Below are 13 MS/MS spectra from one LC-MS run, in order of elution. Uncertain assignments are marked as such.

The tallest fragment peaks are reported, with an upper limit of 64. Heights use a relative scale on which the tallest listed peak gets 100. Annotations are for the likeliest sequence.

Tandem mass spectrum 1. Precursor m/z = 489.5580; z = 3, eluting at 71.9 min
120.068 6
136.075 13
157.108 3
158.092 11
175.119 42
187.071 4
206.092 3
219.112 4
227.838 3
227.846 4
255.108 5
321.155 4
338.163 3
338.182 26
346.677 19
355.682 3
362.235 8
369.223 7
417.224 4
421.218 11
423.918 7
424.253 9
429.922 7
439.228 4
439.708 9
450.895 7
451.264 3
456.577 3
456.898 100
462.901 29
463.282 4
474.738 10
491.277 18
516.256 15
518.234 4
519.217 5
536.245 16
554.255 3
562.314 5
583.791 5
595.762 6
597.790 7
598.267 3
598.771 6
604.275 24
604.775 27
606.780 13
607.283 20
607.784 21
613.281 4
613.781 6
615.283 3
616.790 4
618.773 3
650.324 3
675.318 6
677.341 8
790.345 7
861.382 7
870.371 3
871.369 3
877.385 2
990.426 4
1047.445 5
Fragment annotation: 175.119 -> y1, 338.182 -> y2, 362.235 -> b1, 491.277 -> b2, 562.314 -> b3, 677.341 -> b4, 417.224 -> b5 2+, 474.738 -> b6 2+, 157.108 -> y1-H2O, 158.092 -> y1-NH3, 321.155 -> y2-NH3, 421.218 -> y3-H3PO4, 536.245 -> y4-H3PO4, 346.677 -> y5-H3PO4 2+, 439.708 -> y7-H3PO4 2+, 516.256 -> b7-H3PO4 2+, 597.790 -> b8-H3PO4 2+, 463.282 -> a2, 456.898 -> precursor-H3PO4 3+, 187.071 -> int AD, 136.075 -> imm. Y
Putative IDs:
#1 [TMTpro]-GEADRDT[Phospho]YR (prob. 99%)

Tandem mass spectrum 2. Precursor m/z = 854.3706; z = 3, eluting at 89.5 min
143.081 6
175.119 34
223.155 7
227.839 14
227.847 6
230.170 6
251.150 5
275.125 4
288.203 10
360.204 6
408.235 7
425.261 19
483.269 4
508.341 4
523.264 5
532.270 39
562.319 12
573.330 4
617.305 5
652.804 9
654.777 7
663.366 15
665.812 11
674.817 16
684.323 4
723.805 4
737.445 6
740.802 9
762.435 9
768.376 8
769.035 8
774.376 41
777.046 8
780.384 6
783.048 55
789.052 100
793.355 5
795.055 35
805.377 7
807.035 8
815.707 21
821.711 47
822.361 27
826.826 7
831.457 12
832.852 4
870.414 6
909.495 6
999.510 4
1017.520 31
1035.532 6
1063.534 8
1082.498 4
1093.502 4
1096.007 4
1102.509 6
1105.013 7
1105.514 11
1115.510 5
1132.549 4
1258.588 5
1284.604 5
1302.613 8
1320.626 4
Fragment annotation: 175.119 -> y1, 288.203 -> y2, 425.261 -> y3, 562.319 -> y4, 663.366 -> y5, 762.435 -> y6, 360.204 -> b3 2+, 1063.534 -> b6, 532.270 -> b6 2+, 723.805 -> b9 2+, 408.235 -> y3-NH3, 831.457 -> y7-H3PO4, 1017.520 -> y9-H3PO4, 1132.549 -> y10-H3PO4, 573.330 -> b2-NH3, 523.264 -> b6-H2O 2+, 617.305 -> b8-H3PO4 2+, 674.817 -> b9-H3PO4 2+, 1035.532 -> a6, 821.711 -> precursor-H3PO4 3+
Putative IDs:
#1 [TMTpro]-REEQTDT[Phospho]SDGES[Phospho]VTHHIR (prob. 40%)
#2 [TMTpro]-REEQTDTS[Phospho]DGES[Phospho]VTHHIR (prob. 40%)
#3 [TMTpro]-REEQT[Phospho]DTSDGES[Phospho]VTHHIR (prob. 15%)
The doubt is over which residue is modified.

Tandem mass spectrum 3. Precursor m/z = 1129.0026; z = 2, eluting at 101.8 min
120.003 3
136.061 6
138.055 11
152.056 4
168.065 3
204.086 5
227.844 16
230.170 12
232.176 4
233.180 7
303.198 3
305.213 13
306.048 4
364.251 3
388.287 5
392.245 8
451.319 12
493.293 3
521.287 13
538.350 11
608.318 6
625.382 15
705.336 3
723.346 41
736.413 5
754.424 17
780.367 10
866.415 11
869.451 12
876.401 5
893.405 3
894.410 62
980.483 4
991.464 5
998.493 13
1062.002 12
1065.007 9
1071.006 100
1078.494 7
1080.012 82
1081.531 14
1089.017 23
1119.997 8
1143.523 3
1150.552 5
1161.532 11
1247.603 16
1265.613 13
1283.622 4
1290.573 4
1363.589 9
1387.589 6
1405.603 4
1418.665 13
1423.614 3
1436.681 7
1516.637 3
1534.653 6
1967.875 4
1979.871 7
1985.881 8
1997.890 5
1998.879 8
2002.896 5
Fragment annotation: 451.319 -> y1, 538.350 -> y2, 625.382 -> y3, 754.424 -> y4, 869.451 -> y5, 998.493 -> y6, 1363.589 -> y9, 1534.653 -> y11, 392.245 -> b1, 521.287 -> b2, 608.318 -> b3, 723.346 -> b4, 780.367 -> b5, 894.410 -> b6, 991.464 -> b7, 1078.494 -> b8, 736.413 -> y4-H2O, 980.483 -> y6-H2O, 1081.531 -> y7-H3PO4, 1265.613 -> y9-H3PO4, 1436.681 -> y11-H3PO4, 1516.637 -> y11-H2O, 705.336 -> b4-H2O, 876.401 -> b6-H2O, 1161.532 -> b9-H3PO4, 1290.573 -> b10-H3PO4, 1405.603 -> b11-H3PO4, 364.251 -> a1, 493.293 -> a2, 866.415 -> a6, 1080.012 -> precursor-H3PO4 2+, 1119.997 -> precursor-H2O 2+, 305.213 -> whole tag
Putative IDs:
#1 [TMTpro]-SESDGNPST[Phospho]EDESSK[TMTpro] (prob. 99%)

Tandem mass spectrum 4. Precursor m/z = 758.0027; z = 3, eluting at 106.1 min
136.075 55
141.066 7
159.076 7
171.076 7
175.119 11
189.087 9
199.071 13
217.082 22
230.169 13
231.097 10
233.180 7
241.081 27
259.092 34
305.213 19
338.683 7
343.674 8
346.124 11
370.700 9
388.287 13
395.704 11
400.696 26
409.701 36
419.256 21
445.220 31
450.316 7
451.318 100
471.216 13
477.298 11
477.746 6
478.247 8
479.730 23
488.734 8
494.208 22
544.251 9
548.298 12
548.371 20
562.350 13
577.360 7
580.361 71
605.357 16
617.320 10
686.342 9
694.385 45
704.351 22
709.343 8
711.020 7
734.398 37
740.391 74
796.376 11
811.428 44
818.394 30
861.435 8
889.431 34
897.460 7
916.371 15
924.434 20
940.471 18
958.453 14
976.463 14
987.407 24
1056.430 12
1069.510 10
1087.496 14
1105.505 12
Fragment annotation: 451.318 -> y1, 580.361 -> y2, 740.391 -> y3, 370.700 -> y3 2+, 811.428 -> y4, 940.471 -> y5, 1069.510 -> y6, 419.256 -> b1, 548.298 -> b2, 916.371 -> b5, 987.407 -> b6, 562.350 -> y2-H2O, 617.320 -> b3-H3PO4, 704.351 -> b4-H3PO4, 818.394 -> b5-H3PO4, 889.431 -> b6-H3PO4, 976.463 -> b7-H3PO4, 1056.430 -> b7-H2O, 1105.505 -> b8-H3PO4, 141.066 -> int AS-H2O, 159.076 -> int AS, 189.087 -> int SE-CO, 199.071 -> int SE-H2O, 217.082 -> int SE, 231.097 -> int EE-CO, 241.081 -> int EE-H2O, 259.092 -> int EE, 346.124 -> int SEE, 305.213 -> whole tag
Putative IDs:
#1 [TMTpro]-NES[Phospho]SNASEEEAC[Carbamidomethyl]EK[TMTpro] (prob. 85%)
#2 [TMTpro]-NESS[Phospho]NASEEEAC[Carbamidomethyl]EK[TMTpro] (prob. 15%)
The doubt is over which residue is modified.

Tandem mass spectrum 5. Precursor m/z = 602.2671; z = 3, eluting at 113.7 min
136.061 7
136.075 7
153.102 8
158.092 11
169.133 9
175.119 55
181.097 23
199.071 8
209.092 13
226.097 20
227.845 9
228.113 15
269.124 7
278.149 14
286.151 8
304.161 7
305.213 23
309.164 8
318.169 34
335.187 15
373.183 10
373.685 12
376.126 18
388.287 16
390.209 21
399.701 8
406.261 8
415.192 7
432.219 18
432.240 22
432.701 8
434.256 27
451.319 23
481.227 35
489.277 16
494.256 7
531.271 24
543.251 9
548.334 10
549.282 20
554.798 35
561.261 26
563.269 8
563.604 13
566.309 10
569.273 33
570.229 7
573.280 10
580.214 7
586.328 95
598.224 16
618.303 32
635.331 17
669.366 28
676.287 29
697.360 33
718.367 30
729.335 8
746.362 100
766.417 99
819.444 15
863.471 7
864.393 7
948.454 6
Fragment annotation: 175.119 -> y1, 390.209 -> y3, 489.277 -> y4, 586.328 -> y5, 864.393 -> y7, 432.701 -> y7 2+, 481.227 -> y8 2+, 434.256 -> b1, 549.282 -> b2, 158.092 -> y1-NH3, 286.151 -> y2-NH3, 373.183 -> y3-NH3, 669.366 -> y6-H3PO4, 335.187 -> y6-H3PO4 2+, 766.417 -> y7-H3PO4, 863.471 -> y8-H3PO4, 432.240 -> y8-H3PO4 2+, 531.271 -> b2-H2O, 618.303 -> b3-H3PO4, 746.362 -> b4-H3PO4, 406.261 -> a1, 376.126 -> int PPT[Phospho], 305.213 -> whole tag
Putative IDs:
#1 [TMTpro]-EDS[Phospho]QPPT[Phospho]PVSQR (prob. 99%)

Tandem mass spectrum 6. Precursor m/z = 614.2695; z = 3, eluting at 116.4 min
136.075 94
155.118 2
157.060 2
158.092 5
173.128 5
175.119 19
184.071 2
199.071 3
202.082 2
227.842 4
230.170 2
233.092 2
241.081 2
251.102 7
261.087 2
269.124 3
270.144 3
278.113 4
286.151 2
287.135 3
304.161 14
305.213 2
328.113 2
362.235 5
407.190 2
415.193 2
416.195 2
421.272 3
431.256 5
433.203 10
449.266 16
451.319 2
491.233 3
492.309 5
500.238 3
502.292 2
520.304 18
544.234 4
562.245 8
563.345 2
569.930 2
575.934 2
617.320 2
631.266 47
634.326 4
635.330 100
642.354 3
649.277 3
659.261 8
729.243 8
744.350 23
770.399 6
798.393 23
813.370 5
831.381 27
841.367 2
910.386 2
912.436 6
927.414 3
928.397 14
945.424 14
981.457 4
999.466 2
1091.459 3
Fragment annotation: 175.119 -> y1, 304.161 -> y2, 433.203 -> y3, 562.245 -> y4, 729.243 -> y5, 362.235 -> b1, 449.266 -> b2, 520.304 -> b3, 635.330 -> b4, 798.393 -> b5, 912.436 -> b6, 999.466 -> b7, 158.092 -> y1-NH3, 286.151 -> y2-H2O, 287.135 -> y2-NH3, 415.193 -> y3-H2O, 544.234 -> y4-H2O, 631.266 -> y5-H3PO4, 744.350 -> y6-H3PO4, 831.381 -> y7-H3PO4, 416.195 -> y7-H3PO4 2+, 945.424 -> y8-H3PO4, 431.256 -> b2-H2O, 502.292 -> b3-H2O, 617.320 -> b4-H2O, 981.457 -> b7-H2O, 421.272 -> a2, 492.309 -> a3, 770.399 -> a5, 184.071 -> int NS-H2O, 202.082 -> int NS, 278.113 -> int YN, 136.075 -> imm. Y, 305.213 -> whole tag
Putative IDs:
#1 [TMTpro]-GSADYNSLS[Phospho]EEER (prob. 99%)

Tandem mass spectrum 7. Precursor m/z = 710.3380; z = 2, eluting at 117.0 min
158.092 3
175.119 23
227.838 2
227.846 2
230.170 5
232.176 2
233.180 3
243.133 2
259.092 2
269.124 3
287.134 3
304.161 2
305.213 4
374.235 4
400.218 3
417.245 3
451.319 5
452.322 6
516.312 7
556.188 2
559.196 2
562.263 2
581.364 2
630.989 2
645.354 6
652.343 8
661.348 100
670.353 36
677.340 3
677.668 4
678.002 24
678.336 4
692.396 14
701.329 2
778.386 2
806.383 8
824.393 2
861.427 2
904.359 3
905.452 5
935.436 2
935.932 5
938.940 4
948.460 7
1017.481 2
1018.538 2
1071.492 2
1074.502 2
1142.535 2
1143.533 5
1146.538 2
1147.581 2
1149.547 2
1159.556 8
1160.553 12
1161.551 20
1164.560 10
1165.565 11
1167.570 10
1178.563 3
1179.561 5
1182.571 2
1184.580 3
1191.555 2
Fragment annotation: 175.119 -> y1, 304.161 -> y2, 417.245 -> y3, 516.312 -> y4, 645.354 -> y5, 861.427 -> y7, 948.460 -> y8, 904.359 -> b5, 158.092 -> y1-NH3, 287.134 -> y2-NH3, 400.218 -> y3-NH3, 677.340 -> b4-H3PO4, 806.383 -> b5-H3PO4, 905.452 -> b6-H3PO4, 1018.538 -> b7-H3PO4, 1147.581 -> b8-H3PO4, 661.348 -> precursor-H3PO4 2+, 701.329 -> precursor-H2O 2+, 243.133 -> int LE, 259.092 -> int EE, 305.213 -> whole tag
Putative IDs:
#1 [TMTpro]-S[Phospho]SSEEVLER (prob. 98%)

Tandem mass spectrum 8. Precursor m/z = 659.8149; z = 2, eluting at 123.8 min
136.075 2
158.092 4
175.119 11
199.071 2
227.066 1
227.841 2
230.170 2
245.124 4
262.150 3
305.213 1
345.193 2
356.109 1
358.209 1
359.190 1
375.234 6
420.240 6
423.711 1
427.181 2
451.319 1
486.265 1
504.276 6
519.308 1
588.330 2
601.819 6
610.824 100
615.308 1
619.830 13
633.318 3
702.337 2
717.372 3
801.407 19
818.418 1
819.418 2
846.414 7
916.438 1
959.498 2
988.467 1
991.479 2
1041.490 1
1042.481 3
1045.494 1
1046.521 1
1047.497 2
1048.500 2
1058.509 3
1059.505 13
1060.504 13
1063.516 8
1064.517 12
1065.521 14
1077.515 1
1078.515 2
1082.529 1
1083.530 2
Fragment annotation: 175.119 -> y1, 262.150 -> y2, 375.234 -> y3, 504.276 -> y4, 633.318 -> y5, 420.240 -> b1, 519.308 -> b2, 158.092 -> y1-NH3, 245.124 -> y2-NH3, 358.209 -> y3-NH3, 486.265 -> y4-H2O, 615.308 -> y5-H2O, 702.337 -> y6-H3PO4, 801.407 -> y7-H3PO4, 588.330 -> b3-H3PO4, 717.372 -> b4-H3PO4, 846.414 -> b5-H3PO4, 959.498 -> b6-H3PO4, 1046.521 -> b7-H3PO4, 610.824 -> precursor-H3PO4 2+, 305.213 -> whole tag
Putative IDs:
#1 [TMTpro]-DVS[Phospho]EELSR (prob. 99%)

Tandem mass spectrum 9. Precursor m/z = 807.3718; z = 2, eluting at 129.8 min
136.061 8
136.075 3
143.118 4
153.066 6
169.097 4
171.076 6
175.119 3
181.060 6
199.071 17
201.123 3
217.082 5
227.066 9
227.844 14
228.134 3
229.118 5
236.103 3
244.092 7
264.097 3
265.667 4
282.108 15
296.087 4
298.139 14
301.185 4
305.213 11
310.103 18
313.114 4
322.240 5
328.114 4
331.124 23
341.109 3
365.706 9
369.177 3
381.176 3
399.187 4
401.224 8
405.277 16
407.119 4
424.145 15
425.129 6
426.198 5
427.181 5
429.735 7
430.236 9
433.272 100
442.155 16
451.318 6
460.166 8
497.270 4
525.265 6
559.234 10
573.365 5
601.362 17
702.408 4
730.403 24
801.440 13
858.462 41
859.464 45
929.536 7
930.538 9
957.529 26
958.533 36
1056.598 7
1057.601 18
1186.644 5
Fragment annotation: 433.272 -> b1, 601.362 -> b3, 730.403 -> b4, 801.440 -> b5, 858.462 -> b6, 957.529 -> b7, 1056.598 -> b8, 244.092 -> y2-H2O, 331.124 -> y3-H3PO4, 460.166 -> y4-H3PO4, 559.234 -> y5-H3PO4, 405.277 -> a1, 573.365 -> a3, 702.408 -> a4, 929.536 -> a7, 169.097 -> int PA, 201.123 -> int VE-CO, 228.134 -> int AGV, 229.118 -> int VE, 298.139 -> int PAE, 369.177 -> int PAEA, 426.198 -> int PAEAG, 525.265 -> int PAEAGV, 305.213 -> whole tag, 859.464 -> b6 iso1
Putative IDs:
#1 [TMTpro]-QPAEAGVVES[Phospho]EN (prob. 99%)

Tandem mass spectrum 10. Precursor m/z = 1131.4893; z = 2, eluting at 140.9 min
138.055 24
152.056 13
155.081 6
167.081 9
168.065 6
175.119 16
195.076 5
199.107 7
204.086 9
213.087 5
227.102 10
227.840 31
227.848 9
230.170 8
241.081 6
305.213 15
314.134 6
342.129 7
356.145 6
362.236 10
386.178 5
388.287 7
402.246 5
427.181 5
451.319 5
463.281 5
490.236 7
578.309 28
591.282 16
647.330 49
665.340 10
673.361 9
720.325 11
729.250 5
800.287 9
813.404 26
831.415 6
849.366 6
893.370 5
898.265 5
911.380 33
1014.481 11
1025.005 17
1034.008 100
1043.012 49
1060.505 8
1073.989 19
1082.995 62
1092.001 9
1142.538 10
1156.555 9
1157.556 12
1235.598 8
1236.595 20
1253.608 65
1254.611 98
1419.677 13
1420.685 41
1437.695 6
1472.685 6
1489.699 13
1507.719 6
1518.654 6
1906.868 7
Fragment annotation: 175.119 -> y1, 490.236 -> y5, 591.282 -> y6, 720.325 -> y7, 849.366 -> y8, 1156.555 -> y11, 1253.608 -> y12, 362.236 -> b1, 463.281 -> b2, 578.309 -> b3, 386.178 -> y4-NH3, 1235.598 -> y12-H2O, 1419.677 -> y14-H3PO4, 647.330 -> b4-H3PO4, 911.380 -> b6-H3PO4, 305.213 -> whole tag, 1157.556 -> y11 iso1, 1254.611 -> y12 iso1
Putative IDs:
#1 [TMTpro]-GTDS[Phospho]PS[Phospho]PPPLEETSNGGR (prob. 99%)

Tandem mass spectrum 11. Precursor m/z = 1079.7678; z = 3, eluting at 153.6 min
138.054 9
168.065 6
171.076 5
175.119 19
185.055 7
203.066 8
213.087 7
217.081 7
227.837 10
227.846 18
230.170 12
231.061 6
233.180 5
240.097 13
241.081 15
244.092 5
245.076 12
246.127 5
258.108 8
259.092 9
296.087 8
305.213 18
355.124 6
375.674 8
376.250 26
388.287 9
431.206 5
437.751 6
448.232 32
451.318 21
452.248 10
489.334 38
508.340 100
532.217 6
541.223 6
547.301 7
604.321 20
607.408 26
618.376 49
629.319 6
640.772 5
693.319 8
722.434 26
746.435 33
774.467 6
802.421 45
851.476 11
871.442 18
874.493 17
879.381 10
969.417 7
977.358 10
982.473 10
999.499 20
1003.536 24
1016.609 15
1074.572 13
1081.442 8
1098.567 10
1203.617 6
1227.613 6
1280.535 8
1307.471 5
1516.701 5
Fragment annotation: 175.119 -> y1, 448.232 -> y3, 547.301 -> y4, 604.321 -> y5, 802.421 -> y7, 969.417 -> y8, 452.248 -> b1, 977.358 -> b6, 1307.471 -> b9, 431.206 -> y3-NH3, 871.442 -> y8-H3PO4, 999.499 -> y9-H3PO4, 1098.567 -> y10-H3PO4, 1227.613 -> y11-H3PO4, 1516.701 -> y14-H3PO4, 693.319 -> b4-H3PO4, 879.381 -> b6-H3PO4, 1081.442 -> b8-H3PO4, 1280.535 -> b10-H3PO4, 305.213 -> whole tag
Putative IDs:
#1 [TMTpro]-M[Oxidation]GS[Phospho]DGESDQASGTSSDEVQS[Phospho]PTGVC[Carbamidomethyl]LR (prob. 99%)

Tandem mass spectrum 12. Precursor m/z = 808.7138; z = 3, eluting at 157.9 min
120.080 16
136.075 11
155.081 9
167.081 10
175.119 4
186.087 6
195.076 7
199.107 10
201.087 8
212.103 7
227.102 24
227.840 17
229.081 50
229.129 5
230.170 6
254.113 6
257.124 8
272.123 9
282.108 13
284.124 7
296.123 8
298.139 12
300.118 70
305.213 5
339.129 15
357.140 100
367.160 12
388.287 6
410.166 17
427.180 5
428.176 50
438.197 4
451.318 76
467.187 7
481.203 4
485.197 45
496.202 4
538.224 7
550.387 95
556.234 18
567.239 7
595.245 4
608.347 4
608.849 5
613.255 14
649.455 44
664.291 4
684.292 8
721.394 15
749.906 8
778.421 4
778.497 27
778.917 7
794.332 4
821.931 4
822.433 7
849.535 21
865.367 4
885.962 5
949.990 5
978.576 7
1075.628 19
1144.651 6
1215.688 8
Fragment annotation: 451.318 -> y1, 550.387 -> y2, 649.455 -> y3, 778.497 -> y4, 849.535 -> y5, 978.576 -> y6, 1075.628 -> y7, 229.081 -> b2, 300.118 -> b3, 357.140 -> b4, 428.176 -> b5, 485.197 -> b6, 556.234 -> b7, 613.255 -> b8, 684.292 -> b9, 1144.651 -> y8-H3PO4, 1215.688 -> y9-H3PO4, 608.347 -> y9-H3PO4 2+, 721.394 -> y11-H3PO4 2+, 749.906 -> y12-H3PO4 2+, 778.421 -> y13-H3PO4 2+, 821.931 -> y14-H3PO4 2+, 885.962 -> y16-H3PO4 2+, 949.990 -> y18-H3PO4 2+, 282.108 -> b3-H2O, 339.129 -> b4-H2O, 410.166 -> b5-H2O, 467.187 -> b6-H2O, 538.224 -> b7-H2O, 595.245 -> b8-H2O, 201.087 -> a2, 272.123 -> a3, 155.081 -> int GP, 186.087 -> int GAG, 199.107 -> int PE-CO, 212.103 -> int GGP, 227.102 -> int PE, 257.124 -> int AGAG, 284.124 -> int GPE, 298.139 -> int PEA, 427.180 -> int PEAE, 305.213 -> whole tag, 608.849 -> y9-H3PO4 2+ iso1, 778.917 -> y13-H3PO4 2+ iso1, 822.433 -> y14-H3PO4 2+ iso1
Putative IDs:
#1 [Acetyl]-GEAGAGAGASGGPEAS[Phospho]PEAEVVK[TMTpro] (prob. 99%)

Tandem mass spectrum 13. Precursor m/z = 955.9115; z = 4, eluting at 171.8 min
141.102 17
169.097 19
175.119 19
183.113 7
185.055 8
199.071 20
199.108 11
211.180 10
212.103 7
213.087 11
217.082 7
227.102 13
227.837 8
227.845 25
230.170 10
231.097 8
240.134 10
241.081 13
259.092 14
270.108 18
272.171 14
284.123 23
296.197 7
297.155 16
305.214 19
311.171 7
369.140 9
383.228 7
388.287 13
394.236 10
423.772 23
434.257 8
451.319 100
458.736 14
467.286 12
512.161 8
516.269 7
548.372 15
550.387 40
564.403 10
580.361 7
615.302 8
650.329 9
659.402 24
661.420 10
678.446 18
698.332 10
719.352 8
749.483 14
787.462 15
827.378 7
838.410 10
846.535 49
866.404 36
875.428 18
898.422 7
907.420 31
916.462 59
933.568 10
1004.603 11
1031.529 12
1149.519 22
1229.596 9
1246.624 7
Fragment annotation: 175.119 -> y1, 916.462 -> y8, 458.736 -> y8 2+, 434.257 -> b1, 650.329 -> b3, 866.404 -> b5, 1149.519 -> b8, 719.352 -> b4-H2O, 838.410 -> a5, 305.214 -> whole tag
Putative IDs:
#1 [TMTpro]-ESESEPADPGDVEEEEM[Oxidation]DS[Phospho]ITEVPANC[Carbamidomethyl]SVLR (prob. 35%)
#2 [TMTpro]-ESESEPADPGDVEEEEM[Oxidation]DSIT[Phospho]EVPANC[Carbamidomethyl]SVLR (prob. 20%)
#3 none of these (prob. 45%)
The doubt is over which residue is modified.

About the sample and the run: Sample species: Homo sapiens. The study identifies TBK1 phosphorylation targets linked to ALS/FTD by comparing isogenic induced pluripotent stem cell lines with different TBK1 genotypes, both as proliferating stem cells and as induced excitatory neurons. Samples were multiplexed with TMTpro 18-plex labels and analysed by phosphoproteomics normalised to protein abundance. Sample details: method: TMTpro 18-plex, Orbitrap HCD MS2. Proteins were digested with trypsin. Frag. method: HCD.